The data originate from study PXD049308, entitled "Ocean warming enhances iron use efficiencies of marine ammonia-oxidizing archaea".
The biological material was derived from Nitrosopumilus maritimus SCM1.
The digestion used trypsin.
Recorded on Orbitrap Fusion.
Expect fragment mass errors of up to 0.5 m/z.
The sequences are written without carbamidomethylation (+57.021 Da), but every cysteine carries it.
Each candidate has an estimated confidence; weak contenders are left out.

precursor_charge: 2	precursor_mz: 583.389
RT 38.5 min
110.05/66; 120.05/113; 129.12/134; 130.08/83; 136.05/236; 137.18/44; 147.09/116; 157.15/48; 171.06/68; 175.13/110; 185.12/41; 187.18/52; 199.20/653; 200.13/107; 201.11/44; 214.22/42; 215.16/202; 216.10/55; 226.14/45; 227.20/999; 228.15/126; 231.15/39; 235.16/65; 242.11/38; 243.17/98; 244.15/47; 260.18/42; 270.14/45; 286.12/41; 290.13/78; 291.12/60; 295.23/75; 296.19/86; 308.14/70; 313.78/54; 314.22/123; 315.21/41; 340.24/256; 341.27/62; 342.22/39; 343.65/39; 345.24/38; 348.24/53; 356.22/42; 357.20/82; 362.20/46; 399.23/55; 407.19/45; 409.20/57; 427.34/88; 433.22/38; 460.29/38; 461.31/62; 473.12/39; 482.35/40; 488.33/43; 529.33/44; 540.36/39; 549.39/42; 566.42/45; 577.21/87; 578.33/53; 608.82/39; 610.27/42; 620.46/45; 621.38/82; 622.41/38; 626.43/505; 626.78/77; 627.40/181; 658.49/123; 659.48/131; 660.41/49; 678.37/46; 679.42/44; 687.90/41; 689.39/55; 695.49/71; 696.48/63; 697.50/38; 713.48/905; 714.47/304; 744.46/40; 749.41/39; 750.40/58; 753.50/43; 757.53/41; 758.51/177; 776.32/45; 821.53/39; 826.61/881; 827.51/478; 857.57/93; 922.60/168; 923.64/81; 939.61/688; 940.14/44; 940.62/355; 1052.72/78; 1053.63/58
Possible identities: {"ILILSPIIQR": "confident, 99%"}
Modifications: none; Chemical formula: C55H100N14O13; Calculated monoisotopic mass: 1164.7594 Da; Bonds covered: 7 of 9; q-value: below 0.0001; Source protein: UvrABC system protein A (uvrA, A9A4M2); Species: Nitrosopumilus maritimus
Fragment annotation: 157.15 (y1-H2O), 175.13 (y1), 199.20 (a2), 227.20 (b2), 286.12 (y2-NH3), 340.24 (b3), 357.20 (y6 2+), 399.23 (y3-NH3), 529.33 (y4), 540.36 (b5), 626.43 (y5), 695.49 (y6-H2O), 713.48 (y6), 714.47 (y6 13C), 826.61 (y7), 827.51 (y7 13C), 922.60 (y8-NH3), 923.64 (y8-NH3 13C), 939.61 (y8), 1052.72 (y9), 1053.63 (y9 13C)